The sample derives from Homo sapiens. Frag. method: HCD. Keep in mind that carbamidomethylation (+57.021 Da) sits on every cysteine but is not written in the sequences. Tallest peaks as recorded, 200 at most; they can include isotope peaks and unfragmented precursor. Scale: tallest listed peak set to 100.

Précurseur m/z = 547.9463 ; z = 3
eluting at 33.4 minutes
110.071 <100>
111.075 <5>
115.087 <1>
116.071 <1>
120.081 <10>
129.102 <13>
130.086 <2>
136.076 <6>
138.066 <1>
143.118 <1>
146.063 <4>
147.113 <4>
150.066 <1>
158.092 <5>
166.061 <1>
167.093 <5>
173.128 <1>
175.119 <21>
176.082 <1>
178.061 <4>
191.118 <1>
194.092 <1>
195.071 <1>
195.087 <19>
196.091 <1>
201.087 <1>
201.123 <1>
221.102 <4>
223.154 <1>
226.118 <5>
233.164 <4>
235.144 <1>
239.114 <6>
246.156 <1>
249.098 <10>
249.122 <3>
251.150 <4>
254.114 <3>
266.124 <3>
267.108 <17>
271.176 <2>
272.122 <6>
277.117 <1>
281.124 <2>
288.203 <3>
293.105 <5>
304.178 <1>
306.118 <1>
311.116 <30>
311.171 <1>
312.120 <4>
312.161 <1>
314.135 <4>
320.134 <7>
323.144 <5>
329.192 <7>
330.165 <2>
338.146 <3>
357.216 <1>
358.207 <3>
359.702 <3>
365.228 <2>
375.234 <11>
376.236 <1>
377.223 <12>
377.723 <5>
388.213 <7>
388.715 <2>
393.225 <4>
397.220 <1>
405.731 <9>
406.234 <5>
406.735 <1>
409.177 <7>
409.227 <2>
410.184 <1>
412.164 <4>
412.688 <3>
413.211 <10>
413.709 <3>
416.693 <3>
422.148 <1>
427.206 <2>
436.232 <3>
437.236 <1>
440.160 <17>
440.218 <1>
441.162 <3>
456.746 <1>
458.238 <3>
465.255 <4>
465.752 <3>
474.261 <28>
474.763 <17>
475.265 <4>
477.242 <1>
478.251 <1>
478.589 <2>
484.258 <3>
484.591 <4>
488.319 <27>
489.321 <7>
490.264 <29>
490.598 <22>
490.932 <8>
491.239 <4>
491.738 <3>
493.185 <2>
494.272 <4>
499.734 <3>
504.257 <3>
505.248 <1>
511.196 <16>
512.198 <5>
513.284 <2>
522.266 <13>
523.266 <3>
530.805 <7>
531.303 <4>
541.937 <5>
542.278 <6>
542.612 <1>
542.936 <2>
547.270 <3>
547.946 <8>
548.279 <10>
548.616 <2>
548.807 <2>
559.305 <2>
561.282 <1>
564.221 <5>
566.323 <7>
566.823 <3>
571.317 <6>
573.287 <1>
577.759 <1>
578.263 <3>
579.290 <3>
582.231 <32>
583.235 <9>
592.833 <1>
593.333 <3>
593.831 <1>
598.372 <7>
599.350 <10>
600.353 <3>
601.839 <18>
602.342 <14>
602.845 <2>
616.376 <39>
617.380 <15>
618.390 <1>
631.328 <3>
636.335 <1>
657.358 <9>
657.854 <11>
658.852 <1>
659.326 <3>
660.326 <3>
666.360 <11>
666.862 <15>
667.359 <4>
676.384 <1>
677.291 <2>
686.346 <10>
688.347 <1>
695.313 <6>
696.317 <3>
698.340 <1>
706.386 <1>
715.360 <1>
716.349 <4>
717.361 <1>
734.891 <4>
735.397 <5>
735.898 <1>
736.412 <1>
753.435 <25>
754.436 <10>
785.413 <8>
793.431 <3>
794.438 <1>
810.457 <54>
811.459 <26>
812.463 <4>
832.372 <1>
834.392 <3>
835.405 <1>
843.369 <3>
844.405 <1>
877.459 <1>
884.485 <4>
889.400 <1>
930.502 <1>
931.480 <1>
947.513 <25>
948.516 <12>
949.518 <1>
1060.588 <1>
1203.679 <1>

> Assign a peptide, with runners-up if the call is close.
{"[+42.0106]-MHEAAIHGHQLSLR": "99%"}

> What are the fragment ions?
110.07 is imm(H), 111.08 is imm(H) 13C, 146.06 is a1+, 158.09 is y1-NH3+, 167.09 is internal-HG-CO, 173.13 is internal-LS-CO, 175.12 is y1+, 195.09 is internal-HG, 196.09 is internal-HG 13C, 201.09 is internal-EA, 201.12 is internal-LS, 223.15 is internal-IH-CO, 239.11 is internal-HE-CO, 249.10 is internal-HE-H2O, 251.15 is internal-IH, 254.11 is internal-EAA-H2O, 266.12 is internal-HQ, 267.11 is internal-HE, 271.18 is y2-NH3+, 272.12 is internal-EAA, 288.20 is y2+, 293.11 is b2-H2O+, 311.12 is b2+, 312.12 is b2+ 13C, 320.13 is internal-HEA-H2O, 323.14 is internal-GHQ, 338.15 is internal-HEA, 358.21 is y3-NH3+, 375.23 is y3+, 376.24 is y3+ 13C, 377.22 is y6++, 377.72 is y6++ 13C, 393.23 is internal-AAIH, 397.22 is y7-NH3++, 405.73 is y7++, 406.23 is y7++ 13C, 406.74 is y7++ 13C2, 412.16 is a3+, 416.69 is b7++, 422.15 is b3-H2O+, 436.23 is internal-GHQL, 437.24 is internal-GHQL 13C, 440.16 is b3+, 441.16 is b3+ 13C, 465.26 is y8-H2O++, 474.26 is y8++, 474.76 is y8++ 13C, 475.27 is y8++ 13C2, 488.32 is y4+, 489.32 is y4+ 13C, 490.26 is y13+++, 490.60 is y13+++ 13C, 490.93 is y13+++ 13C2, 493.19 is b4-H2O+, 511.20 is b4+, 512.20 is b4+ 13C, 530.81 is y9++, 531.30 is y9++ 13C, 541.94 is prec-H2O+++, 547.95 is prec+++, 548.28 is prec+++ 13C, 548.62 is prec+++ 13C2, 564.22 is b5-H2O+, 566.32 is y10++, 566.82 is y10++ 13C, 577.76 is b10++, 582.23 is b5+, 583.24 is b5+ 13C, 592.83 is y11-H2O++, 593.33 is y11-NH3++, 593.83 is y11-NH3++ 13C, 598.37 is y5-H2O+, 599.35 is y5-NH3+, 600.35 is y5-NH3+ 13C, 601.84 is y11++, 602.34 is y11++ 13C, 602.85 is y11++ 13C2, 616.38 is y5+, 617.38 is y5+ 13C, 657.36 is y12-H2O++, 657.85 is y12-NH3++, 666.36 is y12++, 666.86 is y12++ 13C, 667.36 is y12++ 13C2, 695.31 is b6+, 696.32 is b6+ 13C, 734.89 is y13++, 735.40 is y13++ 13C, 735.90 is y13++ 13C2, 736.41 is y6-NH3+, 753.44 is y6+, 754.44 is y6+ 13C, 793.43 is y7-NH3+, 794.44 is y7-NH3+ 13C, 810.46 is y7+, 811.46 is y7+ 13C, 812.46 is y7+ 13C2, 832.37 is b7+, 889.40 is b8+, 947.51 is y8+, 948.52 is y8+ 13C, 949.52 is y8+ 13C2